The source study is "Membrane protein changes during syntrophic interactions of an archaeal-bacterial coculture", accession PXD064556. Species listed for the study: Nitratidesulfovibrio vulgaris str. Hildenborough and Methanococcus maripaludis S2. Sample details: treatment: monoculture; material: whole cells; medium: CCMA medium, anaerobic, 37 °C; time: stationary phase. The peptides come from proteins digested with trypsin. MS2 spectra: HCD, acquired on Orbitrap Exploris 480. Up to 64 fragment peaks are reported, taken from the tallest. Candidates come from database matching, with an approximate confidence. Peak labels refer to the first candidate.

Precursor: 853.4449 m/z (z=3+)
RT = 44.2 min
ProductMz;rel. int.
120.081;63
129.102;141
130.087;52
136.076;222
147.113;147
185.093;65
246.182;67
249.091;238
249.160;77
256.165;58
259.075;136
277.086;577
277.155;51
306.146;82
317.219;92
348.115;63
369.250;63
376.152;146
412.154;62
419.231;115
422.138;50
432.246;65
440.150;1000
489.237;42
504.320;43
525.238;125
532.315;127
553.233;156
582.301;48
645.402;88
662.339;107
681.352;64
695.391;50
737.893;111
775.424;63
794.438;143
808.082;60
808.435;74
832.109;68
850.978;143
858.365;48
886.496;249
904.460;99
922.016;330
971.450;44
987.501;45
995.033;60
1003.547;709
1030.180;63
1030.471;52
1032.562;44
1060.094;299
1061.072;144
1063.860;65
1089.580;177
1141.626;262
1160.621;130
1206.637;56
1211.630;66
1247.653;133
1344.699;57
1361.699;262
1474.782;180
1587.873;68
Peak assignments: 440.150 b3; 1003.547 y19²⁺; 277.086 b2; 922.016 y18²⁺; 1060.094 y20²⁺; 1141.626 y21²⁺; 1361.699 y13; 886.496 y17²⁺; 249.091 a2; 136.076 imm. Y; 1474.782 y14; 1089.580 y10; 553.233 b4; 147.113 y1; 376.152 b3-CH4SO; 794.438 y15²⁺; 850.978 y16²⁺; 129.102 y1-H2O; 259.075 b2-H2O; 1247.653 y12; 1160.621 y11; 525.238 a4; 419.231 int(IYAA); 737.893 y14²⁺; 662.339 y6; 904.460 y8; 317.219 y3; 306.146 int(YAA); 249.160 int(YI-CO); 832.109 parent-CH4SO³⁺; 1587.873 y15; 246.182 y2; 432.246 y4; 681.352 y13²⁺; 775.424 y7; 369.250 int(AALL); 412.154 a3; 995.033 y19-NH3²⁺; 256.165 int(AAL); 130.087 y1-NH3; 277.155 int(YI); 422.138 b3-H2O; 858.365 b7; 971.450 b8; 1032.562 y9; 489.237 b4-CH4SO
Candidate peptides:
- M(ox)EYIYAALLLNSAGKEITEDAVK (99%)
Molecular formula: C114H184N26O38S; Precursor mass error: +5.6 ppm; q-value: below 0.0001; Protein's organism: Methanococcus maripaludis